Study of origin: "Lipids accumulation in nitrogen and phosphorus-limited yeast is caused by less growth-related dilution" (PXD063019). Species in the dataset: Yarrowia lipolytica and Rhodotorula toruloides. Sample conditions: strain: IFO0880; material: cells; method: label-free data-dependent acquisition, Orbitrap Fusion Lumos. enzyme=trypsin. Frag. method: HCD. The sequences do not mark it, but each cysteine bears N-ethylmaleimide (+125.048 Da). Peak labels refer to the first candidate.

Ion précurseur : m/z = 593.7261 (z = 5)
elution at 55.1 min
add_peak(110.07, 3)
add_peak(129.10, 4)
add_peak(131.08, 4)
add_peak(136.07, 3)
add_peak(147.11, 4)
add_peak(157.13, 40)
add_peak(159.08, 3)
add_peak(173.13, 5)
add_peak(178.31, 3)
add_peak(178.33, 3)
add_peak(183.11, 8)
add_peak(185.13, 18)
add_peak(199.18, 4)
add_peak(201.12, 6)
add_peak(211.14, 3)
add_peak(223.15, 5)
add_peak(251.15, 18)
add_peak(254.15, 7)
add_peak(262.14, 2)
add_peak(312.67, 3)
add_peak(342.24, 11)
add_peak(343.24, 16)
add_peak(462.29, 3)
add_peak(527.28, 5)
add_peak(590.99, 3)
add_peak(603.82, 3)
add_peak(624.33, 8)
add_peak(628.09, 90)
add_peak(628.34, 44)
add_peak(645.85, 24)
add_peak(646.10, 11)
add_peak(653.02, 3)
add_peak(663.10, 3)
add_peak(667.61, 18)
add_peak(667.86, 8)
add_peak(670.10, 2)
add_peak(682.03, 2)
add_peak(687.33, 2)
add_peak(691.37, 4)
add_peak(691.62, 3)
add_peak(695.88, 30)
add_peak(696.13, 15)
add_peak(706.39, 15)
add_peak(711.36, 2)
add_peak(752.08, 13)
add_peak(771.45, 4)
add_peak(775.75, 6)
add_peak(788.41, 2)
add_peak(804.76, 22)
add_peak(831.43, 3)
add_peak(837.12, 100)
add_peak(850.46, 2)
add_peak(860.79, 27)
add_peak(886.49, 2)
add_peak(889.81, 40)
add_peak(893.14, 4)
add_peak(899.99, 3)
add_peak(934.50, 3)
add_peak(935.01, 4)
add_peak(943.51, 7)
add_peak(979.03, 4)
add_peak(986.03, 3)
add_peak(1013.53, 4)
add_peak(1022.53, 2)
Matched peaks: 147.11 y(1) +K, 262.14 y(2) +D, 527.28 y(5) +PPA, 624.33 y(6) +P, 312.67 y(6)^2, 711.36 y(7) +S, 706.39 y(20)^3, 775.75 y(22)^3 +AH, 804.76 y(23)^3 +S, 837.12 y(24)^3 +P, 860.79 y(25)^3 +A, 889.81 y(26)^3 +S, 185.13 b(2) +AL, 752.08 b(22)^3, 129.10 y(1)-18, 157.13 a(2), 131.08 internal SA-28, 159.08 internal SA, 173.13 internal LS-28, 183.11 internal LS-18, 201.12 internal LS, 211.14 internal PL, 110.07 H immonium
Suggested sequence: ALLSAPSAHPRPSTPLRPFSAVSPPPADK
Confidence: good
Calculated monoisotopic mass: 2963.5981 Da | Error: -1.3 ppm | Matched intensity: 47% | Cleavages seen: 12 of 28 | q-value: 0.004 | Precursor neutral mass: 2963.594 Da | Residues whose order the peaks leave open: A1-L2, A8-H9, P10-V22, P25-A27